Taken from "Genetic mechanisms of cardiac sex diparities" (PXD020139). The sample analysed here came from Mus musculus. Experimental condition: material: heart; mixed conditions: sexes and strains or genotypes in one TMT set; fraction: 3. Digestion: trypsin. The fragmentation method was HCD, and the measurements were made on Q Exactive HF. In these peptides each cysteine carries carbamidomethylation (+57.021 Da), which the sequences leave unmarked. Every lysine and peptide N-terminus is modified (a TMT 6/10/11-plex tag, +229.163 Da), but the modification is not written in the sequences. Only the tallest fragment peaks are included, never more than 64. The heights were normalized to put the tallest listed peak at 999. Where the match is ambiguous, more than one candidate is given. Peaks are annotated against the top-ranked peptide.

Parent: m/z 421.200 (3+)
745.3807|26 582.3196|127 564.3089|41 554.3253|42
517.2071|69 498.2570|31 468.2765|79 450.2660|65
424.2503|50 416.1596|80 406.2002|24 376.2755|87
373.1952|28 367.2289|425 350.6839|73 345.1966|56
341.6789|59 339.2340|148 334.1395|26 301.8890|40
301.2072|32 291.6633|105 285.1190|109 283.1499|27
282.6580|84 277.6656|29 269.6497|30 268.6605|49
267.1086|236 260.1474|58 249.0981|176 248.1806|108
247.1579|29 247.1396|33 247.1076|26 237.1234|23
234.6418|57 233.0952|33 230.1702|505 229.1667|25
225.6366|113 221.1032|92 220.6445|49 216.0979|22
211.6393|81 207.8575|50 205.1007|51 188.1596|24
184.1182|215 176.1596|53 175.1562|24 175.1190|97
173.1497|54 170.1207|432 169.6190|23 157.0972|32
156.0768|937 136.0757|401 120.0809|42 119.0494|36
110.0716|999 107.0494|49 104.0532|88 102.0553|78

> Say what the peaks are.
156.08 is y1; 285.12 is y2; 416.16 is y3; 517.21 is y4; 367.23 is b1; 184.12 is b1^2; 468.28 is b2; 234.64 is b2^2; 582.32 is b3; 291.66 is b3^2; 745.38 is b4; 373.20 is b4^2; 267.11 is y2-18; 450.27 is b2-18; 225.64 is b2-18^2; 564.31 is b3-18; 282.66 is b3-18^2; 283.15 is b3-17^2; 339.23 is a1; 554.33 is a3; 205.10 is internal TM-28; 216.10 is internal TN; 233.10 is internal TM; 102.06 is immonium E; 104.05 is immonium M; 110.07 is immonium H; 136.08 is immonium Y; 230.17 is intact tag

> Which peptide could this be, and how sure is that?
HTNYTMEH (99%)

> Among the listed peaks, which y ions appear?
y1, y2, y3 and y4.

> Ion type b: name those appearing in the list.
b1, b2, b3 and b4.

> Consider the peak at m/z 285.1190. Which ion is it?
The ion observed at m/z 285.1190 is y2. It represents the last 2 residues (EH), charge 1+.